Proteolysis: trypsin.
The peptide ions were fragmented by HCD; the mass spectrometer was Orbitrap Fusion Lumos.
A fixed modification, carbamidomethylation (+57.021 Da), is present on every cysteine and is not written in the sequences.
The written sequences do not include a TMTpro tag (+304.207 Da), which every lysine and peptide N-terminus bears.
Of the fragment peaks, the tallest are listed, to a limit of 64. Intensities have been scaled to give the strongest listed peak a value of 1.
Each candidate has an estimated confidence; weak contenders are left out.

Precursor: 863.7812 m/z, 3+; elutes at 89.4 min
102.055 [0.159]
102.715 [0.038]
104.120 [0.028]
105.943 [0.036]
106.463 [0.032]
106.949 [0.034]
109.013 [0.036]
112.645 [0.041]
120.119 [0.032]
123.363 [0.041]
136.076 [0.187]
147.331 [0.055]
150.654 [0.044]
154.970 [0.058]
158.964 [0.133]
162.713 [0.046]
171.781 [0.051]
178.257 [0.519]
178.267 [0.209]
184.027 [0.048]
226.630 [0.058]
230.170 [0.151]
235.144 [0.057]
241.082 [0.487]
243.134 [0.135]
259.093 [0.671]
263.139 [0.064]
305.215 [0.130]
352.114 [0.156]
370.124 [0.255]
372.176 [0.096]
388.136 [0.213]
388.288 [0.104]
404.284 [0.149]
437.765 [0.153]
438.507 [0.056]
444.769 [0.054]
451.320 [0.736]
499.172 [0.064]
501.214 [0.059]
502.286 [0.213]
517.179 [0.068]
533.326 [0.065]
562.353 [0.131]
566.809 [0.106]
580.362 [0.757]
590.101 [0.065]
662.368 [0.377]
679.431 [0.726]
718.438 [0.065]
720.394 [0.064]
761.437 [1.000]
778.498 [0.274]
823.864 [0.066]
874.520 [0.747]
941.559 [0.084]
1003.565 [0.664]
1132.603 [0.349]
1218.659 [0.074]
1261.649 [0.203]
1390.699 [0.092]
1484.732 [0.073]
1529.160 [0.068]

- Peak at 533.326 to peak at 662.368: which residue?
  For a gap of 129.042, the match is glutamate (E), with residue mass 129.043.

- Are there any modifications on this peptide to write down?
  No.

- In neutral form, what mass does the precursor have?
  The value is 2588.322 Da, the product of (m/z − 1.00728) and 3.

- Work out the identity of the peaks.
  - y1 +K, 451.32
- y2 +E, 580.36
- y3 +V, 679.43
- y4 +V, 778.50
- y5 +Y, 941.56
- b1 +V, 404.28
- b2 +E, 533.33
- b3 +E, 662.37
- b4 +V, 761.44
- b5 +L, 874.52
- b6 +E, 1003.57
- b7 +E, 1132.60
- b8 +E, 1261.65
- b9 +E, 1390.70
- y2-H2O, 562.35
- int YV-CO, 235.14
- int EE-H2O, 241.08
- int LE, 243.13
- int EE, 259.09
- int YV, 263.14
- int EEE-H2O, 370.12
- int LEE, 372.18
- int EEE, 388.14
- int EEEE, 517.18
- Imm-E, 102.06
- Imm-Y, 136.08
- intact tag, 305.22

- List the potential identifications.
  VEEVLEEEEEEYVVEK
ID confidence: confident, 99%
Lower-ranked matches: none

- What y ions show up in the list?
  y1, y2, y3, y4 and y5.